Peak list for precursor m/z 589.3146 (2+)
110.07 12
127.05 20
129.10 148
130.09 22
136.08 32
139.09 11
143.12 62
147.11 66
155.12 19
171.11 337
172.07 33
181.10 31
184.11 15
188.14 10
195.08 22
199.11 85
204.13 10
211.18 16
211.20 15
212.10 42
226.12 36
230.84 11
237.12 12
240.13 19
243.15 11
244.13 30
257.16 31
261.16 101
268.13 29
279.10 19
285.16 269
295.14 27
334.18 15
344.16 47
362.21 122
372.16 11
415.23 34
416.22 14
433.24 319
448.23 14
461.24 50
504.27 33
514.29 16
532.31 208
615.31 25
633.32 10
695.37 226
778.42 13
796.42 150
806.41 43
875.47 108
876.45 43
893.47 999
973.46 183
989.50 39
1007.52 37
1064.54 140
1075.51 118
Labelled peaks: [(893.47, "y8"), (171.11, "b2"), (433.24, "y4"), (285.16, "b3"), (695.37, "y6"), (532.31, "y5"), (796.42, "y7"), (129.10, "y1-H2O"), (1064.54, "y10"), (875.47, "y8-H2O"), (261.16, "y2"), (199.11, "int(PT)"), (147.11, "y1"), (143.12, "a2"), (461.24, "int(PTYV)"), (876.45, "y8-NH3"), (212.10, "int(NP)"), (989.50, "y9-H2O"), (1007.52, "y9"), (415.23, "y4-H2O"), (172.07, "int(GN)"), (136.08, "imm(Y)"), (257.16, "a3"), (181.10, "int(PT-H2O)"), (244.13, "y2-NH3"), (268.13, "b3-NH3"), (130.09, "y1-NH3"), (334.18, "int(YVA)"), (184.11, "int(NP-CO)"), (416.22, "y4-NH3"), (243.15, "y2-H2O"), (633.32, "int(PTYVAT)")]
Possible identities:
- LGNPTYVATNK: high
Chemical formula: C52H84N14O17; Error: +0.6 ppm; Residues the ladder does not order: A8-T9

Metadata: The sample was taken from Bacillus subtilis subsp. subtilis str. 168. Peptides were produced with trypsin as the protease. Measured on Q Exactive.